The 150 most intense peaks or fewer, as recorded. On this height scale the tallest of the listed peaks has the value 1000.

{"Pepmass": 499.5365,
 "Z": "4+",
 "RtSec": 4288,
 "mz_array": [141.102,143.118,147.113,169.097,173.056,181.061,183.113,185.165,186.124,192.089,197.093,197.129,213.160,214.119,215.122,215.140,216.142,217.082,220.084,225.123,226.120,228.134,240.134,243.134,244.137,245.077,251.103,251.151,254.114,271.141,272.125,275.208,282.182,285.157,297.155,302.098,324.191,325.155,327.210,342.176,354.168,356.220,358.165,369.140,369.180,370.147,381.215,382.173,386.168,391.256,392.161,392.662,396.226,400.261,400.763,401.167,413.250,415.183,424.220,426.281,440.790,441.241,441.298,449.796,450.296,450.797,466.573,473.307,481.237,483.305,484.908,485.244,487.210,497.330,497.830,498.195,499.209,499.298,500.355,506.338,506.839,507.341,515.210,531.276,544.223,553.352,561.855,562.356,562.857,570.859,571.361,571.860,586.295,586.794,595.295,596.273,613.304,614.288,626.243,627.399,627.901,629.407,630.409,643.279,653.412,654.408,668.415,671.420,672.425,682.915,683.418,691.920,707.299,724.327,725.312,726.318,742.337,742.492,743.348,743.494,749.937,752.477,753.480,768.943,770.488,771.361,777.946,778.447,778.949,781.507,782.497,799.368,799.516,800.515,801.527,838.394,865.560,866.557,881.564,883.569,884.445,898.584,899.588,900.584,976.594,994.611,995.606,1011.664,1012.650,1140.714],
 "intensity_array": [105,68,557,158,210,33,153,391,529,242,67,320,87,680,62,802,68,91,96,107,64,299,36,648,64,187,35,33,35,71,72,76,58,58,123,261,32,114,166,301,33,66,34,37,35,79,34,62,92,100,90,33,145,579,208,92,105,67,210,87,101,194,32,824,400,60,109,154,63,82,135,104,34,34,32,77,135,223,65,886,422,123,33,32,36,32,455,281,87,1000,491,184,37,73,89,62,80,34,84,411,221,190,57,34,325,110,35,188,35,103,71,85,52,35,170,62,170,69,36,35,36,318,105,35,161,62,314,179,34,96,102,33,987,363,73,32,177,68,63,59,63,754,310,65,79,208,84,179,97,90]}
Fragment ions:
y1 +K 147.113
y2 +K 275.208
y4 +PT 473.307
y5 +R 629.407
y6 +I 742.492
y7 +G 799.516
y7^2+ 400.261
y8 +V 898.584
y8^2+ 449.796
y9 +I 1011.664
y9^2+ 506.338
y10 +E 1140.714
y10^2+ 570.859
y11^2+ +L 627.399
y12^2+ +E 691.920
y14^2+ +GD 777.946
b3 +GAV 228.134
b4 +N 342.176
b5 +V 441.241
b8 +GDE 742.337
y7-18 781.507
y7-18^2+ 391.256
y8-17 881.564
y8-18^2+ 440.790
y9-18^2+ 497.330
y10-18^2+ 561.855
y12-18^2+ 682.915
y14-18^2+ 768.943
b5-17 424.220
b6-17 481.237
b7-17 596.273
b8-18 724.327
b8-17 725.312
b9-17 838.394
a5 413.250
internal GD 173.056
internal IV-28 185.165
internal VN-28 186.124
internal IV 213.160
internal VN 214.119
internal EL-28 215.140
internal DE-28 217.082
internal EL-18 225.123
internal EL 243.134
internal DE 245.077
internal NVG 271.141
internal VGD 272.125
internal AVN 285.157
internal GDE 302.098
internal LEI 356.220
internal NVGD 386.168
internal VGDE 401.167
internal GDEL 415.183
internal VGIR 426.281
internal RPTK 483.305
internal VN iso1 215.122
internal EL-28 iso1 216.142
internal EL iso1 244.137
y7^2+ iso1 400.763
y8^2+ iso1 450.296
y8^2+ iso2 450.797
y9-18^2+ iso1 497.830
y9^2+ iso1 506.839
y9^2+ iso2 507.341
y10-18^2+ iso1 562.356
y10-18^2+ iso2 562.857
y10^2+ iso1 571.361
y10^2+ iso2 571.860
y11^2+ iso1 627.901
y5 iso1 630.409
y12-18^2+ iso1 683.418
b8-17 iso1 726.318
b8 iso1 743.348
y6 iso1 743.494
y14^2+ iso1 778.447
y14^2+ iso2 778.949
y7 iso1 800.515
y8 iso1 899.588
y8 iso2 900.584
Matches: {"GAVNVGDELEIVGIRPTKK": 0.99}
Mods: none
Precursor mass error: +0.4 ppm
Bonds covered: 14 of 18
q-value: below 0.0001
From protein: Elongation factor Tu (tuf1, A1B002)
Protein positions: 232-250
Taxon: Paracoccus denitrificans
Precursor neutral mass: 1994.117 Da

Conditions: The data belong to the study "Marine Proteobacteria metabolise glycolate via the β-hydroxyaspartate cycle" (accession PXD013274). The sample was taken from Paracoccus denitrificans PD1222. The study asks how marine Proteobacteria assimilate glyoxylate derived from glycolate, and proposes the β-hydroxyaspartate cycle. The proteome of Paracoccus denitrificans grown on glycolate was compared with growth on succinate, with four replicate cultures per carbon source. Sample conditions: strain: PD1222; material: cells; time: mid-exponential phase; extract: SDS lysate, tryptic peptides (SP3). The digest was prepared with trypsin. MS instrument: Q Exactive.